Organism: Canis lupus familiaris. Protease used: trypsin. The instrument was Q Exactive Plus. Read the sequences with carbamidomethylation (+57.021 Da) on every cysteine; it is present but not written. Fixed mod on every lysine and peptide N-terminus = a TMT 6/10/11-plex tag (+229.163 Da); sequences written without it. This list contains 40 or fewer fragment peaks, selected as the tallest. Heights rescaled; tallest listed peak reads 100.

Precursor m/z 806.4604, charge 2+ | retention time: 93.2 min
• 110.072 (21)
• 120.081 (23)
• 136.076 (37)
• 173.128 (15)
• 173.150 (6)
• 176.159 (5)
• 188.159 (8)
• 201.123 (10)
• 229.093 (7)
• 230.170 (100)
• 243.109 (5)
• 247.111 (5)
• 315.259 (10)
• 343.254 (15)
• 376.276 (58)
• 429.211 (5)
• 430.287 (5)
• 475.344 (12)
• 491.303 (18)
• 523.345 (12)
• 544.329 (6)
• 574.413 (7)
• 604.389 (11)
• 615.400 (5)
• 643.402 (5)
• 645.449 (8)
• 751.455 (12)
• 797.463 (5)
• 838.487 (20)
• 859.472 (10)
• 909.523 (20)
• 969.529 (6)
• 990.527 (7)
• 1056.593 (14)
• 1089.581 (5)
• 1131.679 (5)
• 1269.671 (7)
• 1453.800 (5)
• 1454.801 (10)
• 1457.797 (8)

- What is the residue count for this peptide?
  Residue count: 11.

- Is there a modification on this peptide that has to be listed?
  No, none to report.

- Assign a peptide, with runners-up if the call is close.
    LSGGVSEMVFK | high, 99%

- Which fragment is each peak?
  imm F 120.081; tag ion 230.170; a1 315.259; b1 343.254; y1 376.276; b2 430.287; y2 523.345; b4 544.329; a5 615.400; b5 643.402; p-H2O++ 797.463; b7 859.472; y6 969.529; b9 1089.581; y10 1269.671

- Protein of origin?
  Receptor-type tyrosine-protein phosphatase zeta (PTPRZ1, A0A8P0SX60), residues 143 to 153; it is shared, with other genes numbering 6.

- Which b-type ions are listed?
  b1, b2, b4, b5, b7 and b9.

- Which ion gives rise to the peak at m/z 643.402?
  The peak at m/z 643.402 is b5: the first 5 residues (LSGGV), charge 1+.

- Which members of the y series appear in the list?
  y1, y2, y6 and y10.